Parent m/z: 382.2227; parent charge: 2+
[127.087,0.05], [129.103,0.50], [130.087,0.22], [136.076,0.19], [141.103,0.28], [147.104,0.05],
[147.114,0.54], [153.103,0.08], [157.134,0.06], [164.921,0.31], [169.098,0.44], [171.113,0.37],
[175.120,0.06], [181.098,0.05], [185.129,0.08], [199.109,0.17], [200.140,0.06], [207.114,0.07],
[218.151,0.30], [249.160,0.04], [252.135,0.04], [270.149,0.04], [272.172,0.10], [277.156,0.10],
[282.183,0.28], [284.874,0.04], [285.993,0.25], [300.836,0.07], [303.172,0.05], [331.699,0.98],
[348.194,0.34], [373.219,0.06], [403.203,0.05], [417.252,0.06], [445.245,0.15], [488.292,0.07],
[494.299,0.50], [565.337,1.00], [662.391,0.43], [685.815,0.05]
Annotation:
147.114 y1
218.151 y2
494.299 y4
565.337 y5
662.391 y6
331.699 y6^2
199.109 b2
270.149 b3
129.103 y1-18
130.087 y1-17
200.140 y2-18
181.098 b2-18
252.135 b3-18
171.113 a2
373.219 precursor-18^2
141.103 int PA-28
157.134 int AI-28
169.098 int PA
185.129 int AI
249.160 int IY-28
277.156 int IY
282.183 int PAI
348.194 int AIY
445.245 int PAIY
136.076 immonium Y
Assignment: TPAIYAK
Confidence in the match: almost certain, 98%
Chemical formula: C36H58N8O10; Theoretical neutral mass: 762.4276 Da; Explained intensity: 84%; Bond coverage: 5 of 6; From protein: Creatine kinase S-type, mitochondrial (CKMT2, P17540); Location: 69-75; Neutral mass: 762.431 Da

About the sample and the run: The biological source of the sample is Homo sapiens. Fragmentation used: HCD.